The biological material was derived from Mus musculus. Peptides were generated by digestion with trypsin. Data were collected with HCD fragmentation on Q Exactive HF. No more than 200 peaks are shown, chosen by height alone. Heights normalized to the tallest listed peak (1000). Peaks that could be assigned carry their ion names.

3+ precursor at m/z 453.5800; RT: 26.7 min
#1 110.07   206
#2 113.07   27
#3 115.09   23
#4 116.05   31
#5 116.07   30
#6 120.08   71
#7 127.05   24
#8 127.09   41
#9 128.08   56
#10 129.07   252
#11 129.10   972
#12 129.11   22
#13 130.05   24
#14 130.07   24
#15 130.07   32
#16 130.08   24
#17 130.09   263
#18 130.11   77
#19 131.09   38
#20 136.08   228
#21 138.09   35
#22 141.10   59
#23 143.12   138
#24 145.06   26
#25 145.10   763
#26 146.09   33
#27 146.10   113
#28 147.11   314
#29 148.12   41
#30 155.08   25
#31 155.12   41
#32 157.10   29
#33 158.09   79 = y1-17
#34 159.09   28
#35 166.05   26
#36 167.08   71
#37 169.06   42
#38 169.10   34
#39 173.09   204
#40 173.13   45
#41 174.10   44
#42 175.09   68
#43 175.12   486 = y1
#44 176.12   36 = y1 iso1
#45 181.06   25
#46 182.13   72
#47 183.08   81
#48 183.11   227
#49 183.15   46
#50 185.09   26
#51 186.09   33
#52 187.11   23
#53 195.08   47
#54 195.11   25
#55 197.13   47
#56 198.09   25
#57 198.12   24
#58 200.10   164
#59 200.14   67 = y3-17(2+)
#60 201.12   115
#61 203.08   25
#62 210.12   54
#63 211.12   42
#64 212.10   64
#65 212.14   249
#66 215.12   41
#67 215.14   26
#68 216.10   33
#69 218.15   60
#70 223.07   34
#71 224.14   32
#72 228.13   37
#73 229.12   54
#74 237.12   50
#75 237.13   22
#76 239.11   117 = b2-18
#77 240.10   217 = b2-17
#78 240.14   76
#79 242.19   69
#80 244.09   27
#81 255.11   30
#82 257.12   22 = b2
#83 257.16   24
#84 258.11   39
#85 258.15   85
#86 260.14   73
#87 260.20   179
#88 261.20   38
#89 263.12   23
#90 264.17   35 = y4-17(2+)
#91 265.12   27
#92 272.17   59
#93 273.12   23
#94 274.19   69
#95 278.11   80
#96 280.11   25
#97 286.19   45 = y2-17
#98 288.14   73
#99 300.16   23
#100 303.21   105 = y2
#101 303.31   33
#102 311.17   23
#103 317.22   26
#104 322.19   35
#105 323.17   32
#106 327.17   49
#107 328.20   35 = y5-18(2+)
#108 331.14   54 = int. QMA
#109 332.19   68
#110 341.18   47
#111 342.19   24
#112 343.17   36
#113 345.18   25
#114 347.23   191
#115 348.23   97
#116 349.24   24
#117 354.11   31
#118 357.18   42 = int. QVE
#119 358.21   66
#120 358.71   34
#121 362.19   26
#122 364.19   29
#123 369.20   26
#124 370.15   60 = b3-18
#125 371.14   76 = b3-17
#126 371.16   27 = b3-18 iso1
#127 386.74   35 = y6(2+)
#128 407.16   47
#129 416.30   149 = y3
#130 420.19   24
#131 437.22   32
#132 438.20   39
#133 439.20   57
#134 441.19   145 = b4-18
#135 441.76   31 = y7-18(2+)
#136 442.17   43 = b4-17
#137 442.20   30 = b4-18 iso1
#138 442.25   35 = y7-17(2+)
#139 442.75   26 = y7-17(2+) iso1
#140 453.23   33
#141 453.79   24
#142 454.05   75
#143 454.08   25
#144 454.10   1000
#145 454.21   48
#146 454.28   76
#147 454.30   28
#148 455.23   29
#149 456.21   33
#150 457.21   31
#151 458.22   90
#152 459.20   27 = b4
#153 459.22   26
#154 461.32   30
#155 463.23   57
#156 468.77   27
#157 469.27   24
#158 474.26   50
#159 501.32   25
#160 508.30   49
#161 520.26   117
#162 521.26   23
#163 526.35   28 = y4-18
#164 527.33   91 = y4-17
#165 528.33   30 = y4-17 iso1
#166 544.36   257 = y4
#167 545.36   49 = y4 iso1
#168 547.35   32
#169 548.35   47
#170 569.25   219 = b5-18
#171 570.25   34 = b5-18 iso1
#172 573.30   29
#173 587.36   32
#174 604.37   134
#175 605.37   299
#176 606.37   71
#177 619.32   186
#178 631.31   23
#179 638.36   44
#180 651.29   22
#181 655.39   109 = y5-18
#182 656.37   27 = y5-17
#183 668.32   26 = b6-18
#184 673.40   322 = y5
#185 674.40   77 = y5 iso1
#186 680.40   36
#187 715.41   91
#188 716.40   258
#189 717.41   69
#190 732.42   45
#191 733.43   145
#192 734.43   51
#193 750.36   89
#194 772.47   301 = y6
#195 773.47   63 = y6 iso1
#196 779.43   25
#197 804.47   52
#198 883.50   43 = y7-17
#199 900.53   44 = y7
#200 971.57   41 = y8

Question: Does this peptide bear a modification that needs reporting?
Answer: No modifications to list.

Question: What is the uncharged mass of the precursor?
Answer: M = (m/z − 1.00728) × 3 = 1357.718 Da.

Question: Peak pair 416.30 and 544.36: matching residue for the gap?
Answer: The spacing of 128.06 matches glutamine (Q), whose residue mass is 128.06.

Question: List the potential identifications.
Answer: {"QQMAQVEQLKR": "confident, 99%"}

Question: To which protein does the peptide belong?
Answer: Centrosomal protein of 95 kDa (Cep95, Q8BVV7), residues 590 to 600.

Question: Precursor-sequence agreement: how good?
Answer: Theoretical m/z = 453.5785, thus error = +3.3 ppm.